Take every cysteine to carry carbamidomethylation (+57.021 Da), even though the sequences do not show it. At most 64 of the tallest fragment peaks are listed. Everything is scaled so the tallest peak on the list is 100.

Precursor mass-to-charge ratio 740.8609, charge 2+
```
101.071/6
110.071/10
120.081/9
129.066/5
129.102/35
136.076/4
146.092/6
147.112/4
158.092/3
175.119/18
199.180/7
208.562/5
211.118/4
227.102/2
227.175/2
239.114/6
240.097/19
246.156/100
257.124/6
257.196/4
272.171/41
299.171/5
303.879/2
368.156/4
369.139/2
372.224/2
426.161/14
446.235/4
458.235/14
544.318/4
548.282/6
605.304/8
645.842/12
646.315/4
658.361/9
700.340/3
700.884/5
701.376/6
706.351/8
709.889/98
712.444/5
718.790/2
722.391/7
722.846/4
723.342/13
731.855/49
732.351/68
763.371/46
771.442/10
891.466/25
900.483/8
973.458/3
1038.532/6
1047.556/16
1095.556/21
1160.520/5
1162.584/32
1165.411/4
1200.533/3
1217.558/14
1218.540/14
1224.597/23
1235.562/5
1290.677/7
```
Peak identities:
175.119  y1 +R
246.156  y2 +A
458.235  y4 +PD
605.304  y5 +F
706.351  y6 +T
763.371  y7 +G
891.466  y8 +K
446.235  y8^2
1038.532  y9 +F
1095.556  y10 +G
548.282  y10^2
1224.597  y11 +E
257.124  b2 +QQ
1235.562  b11
158.092  y1-NH3
239.114  b2-H2O
240.097  b2-NH3
368.156  b3-H2O
369.139  b3-NH3
426.161  b4-NH3
700.340  b6-H2O
1217.558  b11-H2O
1218.540  b11-NH3
101.071  a1
731.855  parent-H2O^2
732.351  parent-NH3^2
120.081  F immonium
Possible peptides:
1) QQEGFKGTFPDAR | 99%
Modified residues: none | Calculated monoisotopic mass: 1479.7106 Da | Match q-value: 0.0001 | Source protein: Non-POU domain-containing octamer-binding protein (NONO, Q15233) | Species: Homo sapiens | Neutral mass: 1479.707 Da

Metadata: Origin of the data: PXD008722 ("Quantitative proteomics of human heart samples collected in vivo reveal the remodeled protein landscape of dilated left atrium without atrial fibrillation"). The sample derives from Homo sapiens. The sample: material: right atrium biopsy; clinical group: mitral valve regurgitation; fraction: 2. The peptides come from proteins digested with trypsin. Recorded with HCD fragmentation (instrument: Q Exactive).